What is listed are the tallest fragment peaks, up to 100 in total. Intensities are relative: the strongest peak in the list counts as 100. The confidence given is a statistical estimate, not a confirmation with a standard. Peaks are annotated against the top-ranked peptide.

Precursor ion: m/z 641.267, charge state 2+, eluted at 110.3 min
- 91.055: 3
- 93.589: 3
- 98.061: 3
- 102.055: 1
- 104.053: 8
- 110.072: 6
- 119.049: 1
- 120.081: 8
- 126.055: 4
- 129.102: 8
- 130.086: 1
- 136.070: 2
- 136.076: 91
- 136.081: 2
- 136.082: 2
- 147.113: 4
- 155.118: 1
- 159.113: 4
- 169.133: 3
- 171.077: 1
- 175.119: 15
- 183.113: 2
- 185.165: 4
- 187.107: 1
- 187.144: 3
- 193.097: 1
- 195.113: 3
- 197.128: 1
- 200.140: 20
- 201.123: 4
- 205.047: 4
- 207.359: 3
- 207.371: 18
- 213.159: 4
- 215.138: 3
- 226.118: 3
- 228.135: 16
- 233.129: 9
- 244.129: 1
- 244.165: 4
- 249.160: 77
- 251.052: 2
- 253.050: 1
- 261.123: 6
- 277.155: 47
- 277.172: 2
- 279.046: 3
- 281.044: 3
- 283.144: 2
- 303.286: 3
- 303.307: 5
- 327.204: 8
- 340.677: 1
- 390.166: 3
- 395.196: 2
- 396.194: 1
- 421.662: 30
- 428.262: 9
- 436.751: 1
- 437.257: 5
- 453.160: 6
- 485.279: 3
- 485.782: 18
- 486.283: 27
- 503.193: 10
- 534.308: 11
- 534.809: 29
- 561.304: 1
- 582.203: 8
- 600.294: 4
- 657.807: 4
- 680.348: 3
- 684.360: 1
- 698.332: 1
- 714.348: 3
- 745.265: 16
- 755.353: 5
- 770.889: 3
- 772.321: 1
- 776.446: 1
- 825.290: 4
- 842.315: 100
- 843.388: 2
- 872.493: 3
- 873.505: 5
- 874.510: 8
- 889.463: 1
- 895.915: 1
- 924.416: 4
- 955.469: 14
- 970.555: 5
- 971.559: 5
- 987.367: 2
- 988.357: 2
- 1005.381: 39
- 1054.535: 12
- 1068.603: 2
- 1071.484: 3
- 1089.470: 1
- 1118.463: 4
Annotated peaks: immonium E at 102.055, immonium Y at 136.076, y1 at 175.119, int YP-CO at 233.129, a2 at 249.160, int EC[Methylthio]-CO at 251.052, int YP at 261.123, b2 at 277.155, int EC[Methylthio] at 279.046, int PYE at 390.166, y6^2+ at 421.662, y3 at 453.160, y7^2+ at 503.193, y4 at 582.203, y5 at 745.265, y6-NH3 at 825.290, y6 at 842.315, y7-H2O at 987.367, y7-NH3 at 988.357, y7 at 1005.381, y8 at 1118.463
Match: YLYPYEC[Methylthio]ER
Est. probability: 99%
Chemical formula: C58H80N12O17S2 | Monoisotopic mass: 1280.5206 Da | Matched intensity: 55% | Backbone bonds with an ion: 7 of 8 | Protein match: AT-rich interactive domain-containing protein 3A (Arid3a, Q62431) | Location: 326-334 | Order taken from the database: C7-E8
Probably mixed in: NIVLSGGSTMFR [z=2] - b2 at 228.135, b3 at 327.204, y6 at 698.332, y7 at 755.353, y9 at 955.469, y10 at 1054.535

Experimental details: Derived from Mus musculus. Conditions of this sample: strain: TSGFP trophoblast stem cell line; material: trophoblast stem cells; genotype: Tbl1x-3xFlag overexpression; treatment: PD0325901; dose: 3 µM; extract: anti-FLAG co-immunoprecipitation of nuclear extract, on-bead digest; method: Q Exactive HF. Proteins were proteolysed with trypsin. Peptides were fragmented with HCD.